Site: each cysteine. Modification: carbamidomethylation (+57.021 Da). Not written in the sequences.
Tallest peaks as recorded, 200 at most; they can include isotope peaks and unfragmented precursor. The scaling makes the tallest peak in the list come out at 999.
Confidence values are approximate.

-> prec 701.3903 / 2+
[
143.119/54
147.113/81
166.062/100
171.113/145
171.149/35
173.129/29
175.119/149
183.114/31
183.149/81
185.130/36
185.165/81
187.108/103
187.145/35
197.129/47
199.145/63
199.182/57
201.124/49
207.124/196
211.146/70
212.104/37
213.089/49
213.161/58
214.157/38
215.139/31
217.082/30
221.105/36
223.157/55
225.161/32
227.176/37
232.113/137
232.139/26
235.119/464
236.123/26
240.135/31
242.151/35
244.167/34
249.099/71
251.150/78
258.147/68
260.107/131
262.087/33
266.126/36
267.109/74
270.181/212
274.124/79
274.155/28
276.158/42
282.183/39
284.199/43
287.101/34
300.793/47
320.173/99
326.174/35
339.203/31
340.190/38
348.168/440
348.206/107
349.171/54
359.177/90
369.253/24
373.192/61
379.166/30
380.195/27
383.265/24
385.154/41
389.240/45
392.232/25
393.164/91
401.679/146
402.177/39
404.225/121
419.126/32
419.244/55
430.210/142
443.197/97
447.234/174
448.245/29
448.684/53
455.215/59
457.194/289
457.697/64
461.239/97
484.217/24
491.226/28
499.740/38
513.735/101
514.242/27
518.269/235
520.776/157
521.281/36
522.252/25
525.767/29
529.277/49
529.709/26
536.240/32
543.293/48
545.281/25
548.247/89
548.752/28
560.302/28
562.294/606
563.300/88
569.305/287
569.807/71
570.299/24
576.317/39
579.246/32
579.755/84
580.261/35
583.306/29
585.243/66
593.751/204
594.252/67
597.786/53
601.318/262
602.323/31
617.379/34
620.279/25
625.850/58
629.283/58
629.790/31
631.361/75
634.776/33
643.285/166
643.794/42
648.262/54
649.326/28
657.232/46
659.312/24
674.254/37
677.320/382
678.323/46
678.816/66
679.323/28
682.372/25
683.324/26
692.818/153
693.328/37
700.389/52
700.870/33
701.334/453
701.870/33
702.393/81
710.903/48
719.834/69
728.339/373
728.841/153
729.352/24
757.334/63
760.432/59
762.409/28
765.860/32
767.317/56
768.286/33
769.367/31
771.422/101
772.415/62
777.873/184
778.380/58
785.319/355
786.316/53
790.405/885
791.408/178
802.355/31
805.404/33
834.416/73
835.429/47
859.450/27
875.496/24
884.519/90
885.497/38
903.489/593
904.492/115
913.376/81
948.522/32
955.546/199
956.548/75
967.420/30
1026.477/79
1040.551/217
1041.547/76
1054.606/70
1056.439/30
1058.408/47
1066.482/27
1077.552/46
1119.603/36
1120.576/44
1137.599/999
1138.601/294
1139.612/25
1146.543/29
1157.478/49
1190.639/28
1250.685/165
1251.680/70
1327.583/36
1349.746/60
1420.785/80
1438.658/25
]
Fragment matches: 147.113 = y1+, 276.158 = y2+, 389.240 = y3+, 601.318 = y5+, 771.422 = y7+, 884.519 = y8+, 955.546 = y9+, 1054.606 = y10+, 348.168 = b3+, 447.234 = b4+, 518.269 = b5+, 631.361 = b6+, 258.147 = y2-H2O+, 583.306 = y5-H2O+, 682.372 = y6-H2O+, 430.210 = b4-NH3+, 392.232 = b8-H2O++, 183.114 = a2+, 320.173 = a3+, 349.171 = b3+ iso1, 602.323 = y5+ iso1, 956.548 = y9+ iso1
Peptide: LN[Ammonia-loss]HVAIAVPDLEK 70%

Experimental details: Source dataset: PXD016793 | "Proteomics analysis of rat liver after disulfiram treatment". Sampled organism(s): Rattus norvegicus. Experimental condition: strain: Sprague-Dawley; material: liver; treatment: disulfiram; dose: 100 mg/kg body weight; medium: standard diet; time: 12 weeks. Digestion enzyme: trypsin. Instrument and fragmentation method: Q Exactive, HCD.